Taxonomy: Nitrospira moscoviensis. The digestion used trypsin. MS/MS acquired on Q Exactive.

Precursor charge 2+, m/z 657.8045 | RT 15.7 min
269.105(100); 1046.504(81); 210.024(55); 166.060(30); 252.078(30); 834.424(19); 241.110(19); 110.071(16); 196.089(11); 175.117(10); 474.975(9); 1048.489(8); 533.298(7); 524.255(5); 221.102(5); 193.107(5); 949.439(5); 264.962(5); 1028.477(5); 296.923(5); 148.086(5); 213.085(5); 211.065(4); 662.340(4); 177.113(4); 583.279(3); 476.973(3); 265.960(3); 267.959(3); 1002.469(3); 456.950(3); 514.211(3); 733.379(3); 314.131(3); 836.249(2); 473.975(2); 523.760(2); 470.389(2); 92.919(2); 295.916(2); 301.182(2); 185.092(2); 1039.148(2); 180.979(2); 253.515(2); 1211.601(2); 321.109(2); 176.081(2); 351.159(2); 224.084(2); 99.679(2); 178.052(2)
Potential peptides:
1) MHPDTAESATVR 0.99
PTMs: none
Elemental formula: C53H87N17O20S
Error: -6.8 ppm
Intensity explained: 54%
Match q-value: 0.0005
Neutral mass: 1313.594 Da
Peak identities: 175.117 y1 | 533.298 y5 | 662.340 y6 | 733.379 y7 | 834.424 y8 | 1046.504 y10 | 523.760 y10^2+ | 269.105 b2 | 583.279 y11-18^2+ | 241.110 a2 | 185.092 internal-PD-28 | 213.085 internal-PD | 314.131 internal-PDT | 514.211 internal-PDTAE | 110.071 imm(H)